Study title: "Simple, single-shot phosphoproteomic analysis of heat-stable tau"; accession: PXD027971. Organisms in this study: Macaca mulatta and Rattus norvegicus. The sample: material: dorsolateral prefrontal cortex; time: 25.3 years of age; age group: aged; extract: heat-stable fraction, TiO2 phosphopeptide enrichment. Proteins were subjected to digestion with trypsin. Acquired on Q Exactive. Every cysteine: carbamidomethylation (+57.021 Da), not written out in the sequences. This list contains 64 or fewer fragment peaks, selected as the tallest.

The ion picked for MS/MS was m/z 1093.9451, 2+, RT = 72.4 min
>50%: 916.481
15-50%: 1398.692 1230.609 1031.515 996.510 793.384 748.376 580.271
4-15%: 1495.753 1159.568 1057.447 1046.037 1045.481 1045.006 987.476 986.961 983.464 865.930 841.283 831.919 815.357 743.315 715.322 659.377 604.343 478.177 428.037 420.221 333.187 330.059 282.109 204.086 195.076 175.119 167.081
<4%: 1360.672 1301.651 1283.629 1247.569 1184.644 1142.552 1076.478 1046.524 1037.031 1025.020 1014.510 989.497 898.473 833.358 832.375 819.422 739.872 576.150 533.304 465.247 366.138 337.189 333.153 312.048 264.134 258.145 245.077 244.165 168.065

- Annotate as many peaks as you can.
  * 175.119 = y1
* 333.187 = y3
* 420.221 = y4
* 533.304 = y5
* 604.343 = y6
* 819.422 = y9
* 916.481 = y10
* 1031.515 = y11
* 1159.568 = y12
* 1230.609 = y13
* 1301.651 = y14
* 1398.692 = y15
* 1495.753 = y16
* 748.376 = y16++
* 898.473 = y10-H2O
* 1142.552 = y12-NH3
* 1283.629 = y14-H2O
* 739.872 = y16-NH3++
* 337.189 = int. PPAA
* 465.247 = int. PPAAQ
* 580.271 = int. PPAAQD

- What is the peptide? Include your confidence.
  EMS(ph)PS(ph)PPAAQDPGGTALSSAR, probability 0.99

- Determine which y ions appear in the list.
  y1, y3, y4, y5, y6, y9, y10, y11, y12, y13, y14, y15 and y16.

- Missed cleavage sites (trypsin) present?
  It has none.